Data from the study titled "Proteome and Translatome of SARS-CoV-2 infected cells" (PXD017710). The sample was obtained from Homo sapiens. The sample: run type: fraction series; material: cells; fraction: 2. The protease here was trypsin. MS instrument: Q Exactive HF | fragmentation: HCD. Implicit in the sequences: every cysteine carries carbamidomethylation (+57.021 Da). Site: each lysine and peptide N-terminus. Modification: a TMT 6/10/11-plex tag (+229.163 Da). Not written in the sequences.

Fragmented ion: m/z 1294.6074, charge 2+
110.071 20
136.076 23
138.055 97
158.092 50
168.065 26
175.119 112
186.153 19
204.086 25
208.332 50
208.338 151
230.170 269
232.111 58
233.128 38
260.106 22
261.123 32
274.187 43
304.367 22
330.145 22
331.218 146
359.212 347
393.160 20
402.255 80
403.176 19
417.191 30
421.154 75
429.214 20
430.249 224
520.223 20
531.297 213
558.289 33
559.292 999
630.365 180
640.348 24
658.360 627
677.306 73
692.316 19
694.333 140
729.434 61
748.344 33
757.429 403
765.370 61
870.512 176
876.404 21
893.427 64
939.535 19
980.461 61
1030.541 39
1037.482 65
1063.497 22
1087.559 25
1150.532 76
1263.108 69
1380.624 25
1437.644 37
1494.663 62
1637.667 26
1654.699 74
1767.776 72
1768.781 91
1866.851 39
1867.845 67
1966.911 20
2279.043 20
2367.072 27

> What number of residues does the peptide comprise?
It contains 21 residues.

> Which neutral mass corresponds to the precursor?
The calculation (m/z − 1.00728) × 2 returns 2587.200 Da.

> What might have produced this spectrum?
EAEVVLCGGTESM(+15.99)SQAPYCVR
Reliability: 99%

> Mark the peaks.
Y immonium: 136.08
y1-NH3: 158.09
y1: 175.12
tag ion: 230.17
int. CV-CO: 232.11
int. PY-CO: 233.13
int. CV: 260.11
int. PY: 261.12
y2: 274.19
a1: 331.22
b1: 359.21
a2: 402.26
y3-NH3: 417.19
int. PYC: 421.15
b2: 430.25
int. PYCV: 520.22
a3: 531.30
b3: 559.29
a4: 630.37
b4-H2O: 640.35
b4: 658.36
y5-NH3: 677.31
y5: 694.33
a5: 729.43
y6-NH3: 748.34
b5: 757.43
y6: 765.37
b6: 870.51
y7-NH3: 876.40
y7: 893.43
y8: 980.46
b7: 1030.54
y9-CH4SO: 1063.50
b8: 1087.56
y10-CH4SO: 1150.53
y12-CH4SO: 1380.62
y13-CH4SO: 1437.64
y14-CH4SO: 1494.66
y15-CH4SO: 1654.70
y16-CH4SO: 1767.78
y16-CH4SO 13C: 1768.78
y17-CH4SO: 1866.85
y17-CH4SO 13C: 1867.85